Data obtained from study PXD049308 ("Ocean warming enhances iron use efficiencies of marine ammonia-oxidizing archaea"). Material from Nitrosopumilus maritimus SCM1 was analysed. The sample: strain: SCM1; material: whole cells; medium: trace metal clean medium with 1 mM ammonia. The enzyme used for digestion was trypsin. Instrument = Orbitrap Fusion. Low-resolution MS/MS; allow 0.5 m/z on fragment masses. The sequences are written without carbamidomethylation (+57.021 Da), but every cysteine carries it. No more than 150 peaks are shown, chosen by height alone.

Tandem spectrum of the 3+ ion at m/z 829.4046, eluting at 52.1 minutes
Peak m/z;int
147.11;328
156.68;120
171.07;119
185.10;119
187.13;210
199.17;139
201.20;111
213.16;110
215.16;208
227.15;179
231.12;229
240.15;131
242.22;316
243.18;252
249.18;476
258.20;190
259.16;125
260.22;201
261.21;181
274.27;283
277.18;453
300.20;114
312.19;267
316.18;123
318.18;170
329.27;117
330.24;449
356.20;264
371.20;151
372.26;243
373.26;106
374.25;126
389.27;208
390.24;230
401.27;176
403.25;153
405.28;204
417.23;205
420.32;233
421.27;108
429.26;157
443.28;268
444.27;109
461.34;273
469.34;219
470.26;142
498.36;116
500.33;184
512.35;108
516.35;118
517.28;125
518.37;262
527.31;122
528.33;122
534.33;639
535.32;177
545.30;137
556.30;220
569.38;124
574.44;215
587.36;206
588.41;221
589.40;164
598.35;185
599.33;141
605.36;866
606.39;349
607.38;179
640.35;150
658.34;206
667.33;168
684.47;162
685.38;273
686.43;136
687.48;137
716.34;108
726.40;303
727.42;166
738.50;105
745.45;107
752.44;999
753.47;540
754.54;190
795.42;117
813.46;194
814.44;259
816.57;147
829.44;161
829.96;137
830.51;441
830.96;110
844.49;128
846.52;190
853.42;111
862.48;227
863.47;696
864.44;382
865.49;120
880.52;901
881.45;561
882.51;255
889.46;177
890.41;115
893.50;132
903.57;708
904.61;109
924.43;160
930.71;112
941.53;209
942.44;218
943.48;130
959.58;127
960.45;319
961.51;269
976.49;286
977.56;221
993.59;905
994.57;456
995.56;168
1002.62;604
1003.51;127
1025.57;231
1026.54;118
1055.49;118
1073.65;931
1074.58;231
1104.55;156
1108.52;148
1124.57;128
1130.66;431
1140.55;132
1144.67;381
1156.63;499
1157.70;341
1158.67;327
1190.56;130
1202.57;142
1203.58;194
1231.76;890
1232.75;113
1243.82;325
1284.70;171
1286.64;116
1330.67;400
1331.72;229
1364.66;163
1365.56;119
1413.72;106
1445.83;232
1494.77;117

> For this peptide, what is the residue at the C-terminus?
The residue is lysine (K).

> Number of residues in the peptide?
The peptide is 20 residues long.

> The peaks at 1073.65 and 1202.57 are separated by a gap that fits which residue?
With a residue mass of 129.04, glutamate (E) matches the gap of 128.92.

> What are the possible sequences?
EFLQSPEELEQYIQFANCIK (confidence 99%)

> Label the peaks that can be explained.
y1 at 147.11 | y2-H2O at 242.22 | a2 at 249.18 | y2 at 260.22 | b2 at 277.18 | b3-H2O at 372.26 | b3 at 390.24 | y3-NH3 at 403.25 | y3 at 420.32 | b4-H2O at 500.33 | y4-H2O at 516.35 | y4-NH3 at 517.28 | b4 at 518.37 | y4 at 534.33 | y4 13C at 535.32 | b5-H2O or y5-H2O at 587.36 | y5 or b5 at 605.36 | b6-NH3 at 685.38 | b6-NH3 13C at 686.43 | y6 at 752.44 | y6 13C at 753.47 | b7-H2O at 813.46 | b7-NH3 at 814.44 | y7-H2O at 862.48 | y7-NH3 at 863.47 | y7-NH3 13C at 864.44 | y7 at 880.52 | y7 13C at 881.45 | y15(2+) or b15(2+) at 941.53 | b8-H2O at 942.44 | b8 at 960.45 | y8 at 993.59 | y8 13C at 994.57 | b9 at 1073.65 | b9 13C at 1074.58 | y9 at 1156.63 | y9 13C at 1157.70 | b10 at 1202.57 | y10 at 1284.70 | b11 at 1330.67 | b11 13C at 1331.72 | y11 at 1413.72

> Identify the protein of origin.
succinate dehydrogenase (Nmar_0261, A9A329), residues 144 to 163.

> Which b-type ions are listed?
b2, b3, b4, b8, b9, b10 and b11.

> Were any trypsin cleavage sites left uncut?
The peptide contains none.

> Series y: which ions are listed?
y1, y2, y3, y4, y6, y7, y8, y9, y10 and y11.